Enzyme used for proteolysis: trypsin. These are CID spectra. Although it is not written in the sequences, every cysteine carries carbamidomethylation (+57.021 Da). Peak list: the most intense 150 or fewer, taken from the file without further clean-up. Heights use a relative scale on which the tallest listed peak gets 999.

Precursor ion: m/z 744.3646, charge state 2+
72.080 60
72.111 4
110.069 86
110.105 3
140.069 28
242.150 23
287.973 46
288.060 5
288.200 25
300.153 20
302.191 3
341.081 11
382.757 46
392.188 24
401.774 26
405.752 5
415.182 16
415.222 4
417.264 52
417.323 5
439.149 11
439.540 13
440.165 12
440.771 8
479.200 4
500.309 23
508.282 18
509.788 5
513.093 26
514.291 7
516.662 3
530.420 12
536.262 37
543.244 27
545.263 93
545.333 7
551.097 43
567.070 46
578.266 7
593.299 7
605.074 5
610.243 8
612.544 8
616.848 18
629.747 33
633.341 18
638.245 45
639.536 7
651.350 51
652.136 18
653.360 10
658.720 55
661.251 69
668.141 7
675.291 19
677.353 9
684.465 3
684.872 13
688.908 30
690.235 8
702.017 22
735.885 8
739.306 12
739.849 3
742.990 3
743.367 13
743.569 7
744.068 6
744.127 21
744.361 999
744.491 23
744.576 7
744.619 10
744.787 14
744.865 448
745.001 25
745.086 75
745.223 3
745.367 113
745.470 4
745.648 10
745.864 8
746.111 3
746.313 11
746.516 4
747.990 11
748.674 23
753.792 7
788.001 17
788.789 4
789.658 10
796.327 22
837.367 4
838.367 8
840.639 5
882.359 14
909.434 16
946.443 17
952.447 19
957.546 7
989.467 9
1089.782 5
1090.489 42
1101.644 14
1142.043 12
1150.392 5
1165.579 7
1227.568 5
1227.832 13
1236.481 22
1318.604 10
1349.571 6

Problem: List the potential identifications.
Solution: {"VAEVHGEDHPELR": 0.99}

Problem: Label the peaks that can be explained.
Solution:
* 72.080 = imm. V
* 110.069 = imm. H
* 288.200 = y2
* 300.153 = b3
* 514.291 = y4
* 593.299 = b6
* 633.341 = y5-H2O
* 651.350 = y5
* 744.361 = prec 2+
* 837.367 = b8
* 952.447 = y8

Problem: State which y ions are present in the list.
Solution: y2, y4, y5 and y8.

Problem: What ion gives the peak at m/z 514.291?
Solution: m/z 514.291 is labelled y4, which refers to the last 4 residues (PELR), charge 1+.